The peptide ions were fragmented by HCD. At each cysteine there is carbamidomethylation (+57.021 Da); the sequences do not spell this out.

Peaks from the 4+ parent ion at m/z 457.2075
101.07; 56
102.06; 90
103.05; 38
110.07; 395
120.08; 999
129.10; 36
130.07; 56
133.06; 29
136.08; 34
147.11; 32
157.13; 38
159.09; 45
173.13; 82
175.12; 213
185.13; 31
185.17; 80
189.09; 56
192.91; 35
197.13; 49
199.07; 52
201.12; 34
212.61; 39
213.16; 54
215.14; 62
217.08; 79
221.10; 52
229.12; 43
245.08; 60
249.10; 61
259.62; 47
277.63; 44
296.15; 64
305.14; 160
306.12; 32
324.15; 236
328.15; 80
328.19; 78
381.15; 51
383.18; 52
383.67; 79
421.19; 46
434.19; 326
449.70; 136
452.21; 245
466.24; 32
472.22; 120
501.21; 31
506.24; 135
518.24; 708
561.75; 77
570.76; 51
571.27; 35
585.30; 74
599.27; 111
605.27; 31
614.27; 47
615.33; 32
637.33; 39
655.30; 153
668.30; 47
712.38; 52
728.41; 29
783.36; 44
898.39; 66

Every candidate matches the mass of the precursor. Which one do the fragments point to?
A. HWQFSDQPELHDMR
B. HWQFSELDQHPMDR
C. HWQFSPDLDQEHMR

B

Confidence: high
Identified fragments: y(1) (175.12); y(3) (421.19); y(4) (518.24); y(4) 2+ (259.62); y(5) (655.30); y(5) 2+ (328.15); y(6) (783.36); y(7) (898.39); y(7) 2+ (449.70); y(8) 2+ (506.24); y(9) 2+ (570.76); y(10) 2+ (614.27); b(2) (324.15); b(3) (452.21); b(4) (599.27); y(4)-NH3 (501.21); y(6)-H2O 2+ (383.18); y(6)-NH3 2+ (383.67); y(9)-H2O 2+ (561.75); y(10)-H2O 2+ (605.27); b(3)-H2O (434.19); b(5)-H2O (668.30); a(2) (296.15); SE-CO internal (189.09); SE-H2O internal (199.07); LD-CO internal (201.12); SE internal (217.08); LD internal (229.12); DQH internal (381.15); immonium Q (101.07); immonium E (102.06); immonium H (110.07); immonium F (120.08); immonium W (159.09)